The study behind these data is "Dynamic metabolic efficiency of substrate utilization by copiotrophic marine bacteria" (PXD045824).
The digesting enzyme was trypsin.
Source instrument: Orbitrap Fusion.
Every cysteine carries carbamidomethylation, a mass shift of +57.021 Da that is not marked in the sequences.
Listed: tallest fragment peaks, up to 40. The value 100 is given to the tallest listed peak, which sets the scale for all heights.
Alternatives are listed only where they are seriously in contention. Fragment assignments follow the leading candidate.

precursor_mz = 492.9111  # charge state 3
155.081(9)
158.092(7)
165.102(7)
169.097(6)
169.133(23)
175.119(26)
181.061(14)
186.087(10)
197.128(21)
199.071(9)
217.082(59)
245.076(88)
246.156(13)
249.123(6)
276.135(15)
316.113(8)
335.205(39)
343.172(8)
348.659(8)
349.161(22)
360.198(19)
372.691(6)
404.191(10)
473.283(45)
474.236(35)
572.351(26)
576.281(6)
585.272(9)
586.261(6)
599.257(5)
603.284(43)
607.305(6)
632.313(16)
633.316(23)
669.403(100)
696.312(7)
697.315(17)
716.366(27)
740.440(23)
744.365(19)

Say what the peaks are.
603.28  y5
474.24  y4
716.37  y6
175.12  y1
360.20  y3
276.14  b2
246.16  y2
404.19  b3
585.27  y5-H2O
343.17  y3-NH3
158.09  y1-NH3
586.26  y5-NH3
576.28  b5

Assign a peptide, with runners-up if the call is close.
FQQATGQLENNAR
Certainty: very high
Could also be: none

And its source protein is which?
Large ribosomal subunit protein uL29 (rpmC, Q5LW50, Ruegeria pomeroyi), residues 30 to 42.

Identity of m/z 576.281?
The peak at m/z 576.281 is the ion b5, which here means the first 5 residues (FQQAT), charge 1+.

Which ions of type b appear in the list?
b2, b3 and b5.